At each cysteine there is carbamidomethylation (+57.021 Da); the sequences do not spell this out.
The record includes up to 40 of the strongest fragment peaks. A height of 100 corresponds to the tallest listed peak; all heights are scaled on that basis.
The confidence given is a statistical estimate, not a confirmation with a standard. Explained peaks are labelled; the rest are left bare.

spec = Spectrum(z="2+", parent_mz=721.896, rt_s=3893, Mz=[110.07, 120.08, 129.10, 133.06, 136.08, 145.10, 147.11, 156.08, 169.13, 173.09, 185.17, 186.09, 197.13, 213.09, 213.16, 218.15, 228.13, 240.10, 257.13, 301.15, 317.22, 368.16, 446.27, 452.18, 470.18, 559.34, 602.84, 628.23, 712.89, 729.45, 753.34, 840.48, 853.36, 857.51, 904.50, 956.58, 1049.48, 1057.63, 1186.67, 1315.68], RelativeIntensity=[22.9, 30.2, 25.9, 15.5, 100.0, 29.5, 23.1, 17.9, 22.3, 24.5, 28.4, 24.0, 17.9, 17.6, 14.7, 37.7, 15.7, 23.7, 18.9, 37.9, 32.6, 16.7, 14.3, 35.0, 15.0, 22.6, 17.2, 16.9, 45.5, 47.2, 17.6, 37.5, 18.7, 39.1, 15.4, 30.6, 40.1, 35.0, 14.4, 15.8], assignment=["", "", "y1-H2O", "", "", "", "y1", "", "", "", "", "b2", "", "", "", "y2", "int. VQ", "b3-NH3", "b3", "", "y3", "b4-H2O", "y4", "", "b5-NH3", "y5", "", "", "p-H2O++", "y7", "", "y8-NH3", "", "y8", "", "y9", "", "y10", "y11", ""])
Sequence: QGAETVQGLLEVAK
Reliability: almost certain
Lower-ranked matches: n/a
PTMs: none; Molecular formula: C62H107N17O22; Explained intensity: 48%; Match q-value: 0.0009; Protein's organism: Homo sapiens; Stretches of unproven order: Q1-G2, G8-L9

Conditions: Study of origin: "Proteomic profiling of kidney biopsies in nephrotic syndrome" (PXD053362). The sample was sourced from Homo sapiens. Conditions of this sample: material: laser-microdissected kidney biopsy tissue (FFPE); clinical group: idiopathic nephrotic syndrome. Protease for the digest: trypsin. The instrument in this experiment was Orbitrap Exploris 480; ions were fragmented by HCD.